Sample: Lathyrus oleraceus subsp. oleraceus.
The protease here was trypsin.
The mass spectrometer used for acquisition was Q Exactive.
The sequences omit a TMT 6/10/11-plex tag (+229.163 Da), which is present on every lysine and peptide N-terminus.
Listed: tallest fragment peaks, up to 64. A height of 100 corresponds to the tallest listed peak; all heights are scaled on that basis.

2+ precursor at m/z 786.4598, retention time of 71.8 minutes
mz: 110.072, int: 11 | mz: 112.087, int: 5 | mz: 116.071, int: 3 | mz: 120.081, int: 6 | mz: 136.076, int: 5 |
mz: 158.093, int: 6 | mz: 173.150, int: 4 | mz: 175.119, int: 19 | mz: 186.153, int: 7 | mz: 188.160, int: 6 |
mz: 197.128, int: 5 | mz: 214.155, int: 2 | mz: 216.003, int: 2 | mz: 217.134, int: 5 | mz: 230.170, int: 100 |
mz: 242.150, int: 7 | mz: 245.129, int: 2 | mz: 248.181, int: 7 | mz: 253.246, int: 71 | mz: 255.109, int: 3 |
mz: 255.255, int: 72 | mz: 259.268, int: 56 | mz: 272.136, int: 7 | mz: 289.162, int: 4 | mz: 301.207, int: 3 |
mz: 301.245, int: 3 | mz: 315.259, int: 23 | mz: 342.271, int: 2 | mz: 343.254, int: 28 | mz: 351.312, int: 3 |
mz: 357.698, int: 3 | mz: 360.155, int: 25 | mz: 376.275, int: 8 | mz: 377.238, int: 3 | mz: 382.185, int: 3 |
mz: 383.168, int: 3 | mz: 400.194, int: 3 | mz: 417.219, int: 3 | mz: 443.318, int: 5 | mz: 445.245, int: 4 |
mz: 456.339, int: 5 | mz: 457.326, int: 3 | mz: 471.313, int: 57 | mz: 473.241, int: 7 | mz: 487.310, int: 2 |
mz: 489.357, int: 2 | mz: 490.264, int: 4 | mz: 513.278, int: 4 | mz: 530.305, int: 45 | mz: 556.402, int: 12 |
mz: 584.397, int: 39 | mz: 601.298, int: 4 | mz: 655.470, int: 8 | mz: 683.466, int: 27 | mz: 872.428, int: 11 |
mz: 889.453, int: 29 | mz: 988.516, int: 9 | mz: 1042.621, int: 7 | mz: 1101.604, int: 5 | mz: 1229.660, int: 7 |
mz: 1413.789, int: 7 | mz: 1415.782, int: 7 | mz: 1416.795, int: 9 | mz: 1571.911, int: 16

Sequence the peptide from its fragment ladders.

The precursor at m/z 786.4598 with charge 2+ has a neutral mass of 1570.905 Da.

y ions in order from the C-terminus, measured from water plus a proton (19.018):
y1 175.119: +156.101 = R
y2 289.162: +114.043 = N
y3 417.219: +128.057 = Q
y4 530.305: +113.086 = L/I
y 889.453: +359.148 = a gap of unknown composition
y 988.516: +99.063 = V
y 1101.604: +113.088 = L/I
y 1229.660: +128.056 = Q
Remaining mass between the last y ion and MH+: 342.25 = L/I with the terminal +229.16

From a start of one proton (1.007), the b ions read from the N-terminal end:
b1 343.254: +342.247 = L/I with the terminal +229.16
b2 471.313: +128.059 = Q
b3 584.397: +113.084 = L/I
b4 683.466: +99.069 = V
b 1042.621: +359.155 = a gap of unknown composition

What the steps support is LQLV{359.155}LQNR; they leave the rest open. Leu and Ile weigh the same, so both are written L.

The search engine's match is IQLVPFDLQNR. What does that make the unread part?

PFD accounts for the 359.155 gap (calc. 359.148).
Calculated mass 1570.903 Da; observed 1570.905 Da.

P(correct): 0.99
Explained peaks: 112.09 -> imm R-NH3; 120.08 -> imm F; 158.09 -> y1-NH3+; 175.12 -> y1+; 197.13 -> int. VP; 214.16 -> int. QL-CO; 217.13 -> int. PF-CO; 230.17 -> intact tag; 242.15 -> int. QL; 245.13 -> int. PF; 272.14 -> y2-NH3+; 289.16 -> y2+; 315.26 -> a1+; 343.25 -> b1+; 360.16 -> int. PFD; 400.19 -> y3-NH3+; 417.22 -> y3+; 443.32 -> a2+; 471.31 -> b2+; 473.24 -> int. PFDL; 513.28 -> y4-NH3+; 530.31 -> y4+; 556.40 -> a3+; 584.40 -> b3+; 601.30 -> int. PFDLQ; 655.47 -> a4+; 683.47 -> b4+; 872.43 -> y7-NH3+; 889.45 -> y7+; 988.52 -> y8+; 1042.62 -> b7+; 1101.60 -> y9+; 1229.66 -> y10+; 1571.91 -> p+